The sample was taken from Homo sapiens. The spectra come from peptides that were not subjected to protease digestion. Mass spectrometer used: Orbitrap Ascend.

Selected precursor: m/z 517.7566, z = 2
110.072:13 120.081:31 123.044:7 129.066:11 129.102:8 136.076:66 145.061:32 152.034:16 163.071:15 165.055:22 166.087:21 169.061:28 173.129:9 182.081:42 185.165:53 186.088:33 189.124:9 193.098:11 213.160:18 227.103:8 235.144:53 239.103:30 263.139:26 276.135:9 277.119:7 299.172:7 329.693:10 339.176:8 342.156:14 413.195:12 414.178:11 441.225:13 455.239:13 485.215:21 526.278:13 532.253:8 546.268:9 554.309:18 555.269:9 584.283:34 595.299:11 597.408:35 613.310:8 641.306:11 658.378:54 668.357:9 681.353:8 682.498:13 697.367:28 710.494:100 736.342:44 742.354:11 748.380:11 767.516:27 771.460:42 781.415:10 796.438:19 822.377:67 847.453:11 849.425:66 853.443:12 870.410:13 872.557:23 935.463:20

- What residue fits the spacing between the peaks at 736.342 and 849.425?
  Here the gap is 113.083, a match for leucine or isoleucine (L/I) with its residue mass of 113.084.

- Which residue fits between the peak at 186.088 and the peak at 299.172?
  Observed 113.084, residue mass 113.084, matched to leucine or isoleucine (L/I).

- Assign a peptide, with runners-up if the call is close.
  GQLGFHVNY
Estimated confidence: confident

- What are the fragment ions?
  110.072 -> immonium H, 120.081 -> immonium F, 136.076 -> immonium Y, 169.061 -> b2-NH3, 182.081 -> y1, 186.088 -> b2, 299.172 -> b3, 342.156 -> int GFH, 441.225 -> int GFHV, 455.239 -> int LGFH, 532.253 -> y4, 736.342 -> y6, 849.425 -> y7
Likely also present: VLFEHAVGY, 2+, precursor 517.77. Ions: 213.160 -> b2, 239.103 -> y2, 546.268 -> y5, 697.367 -> b6, 796.438 -> b7, 822.377 -> y7, 935.463 -> y8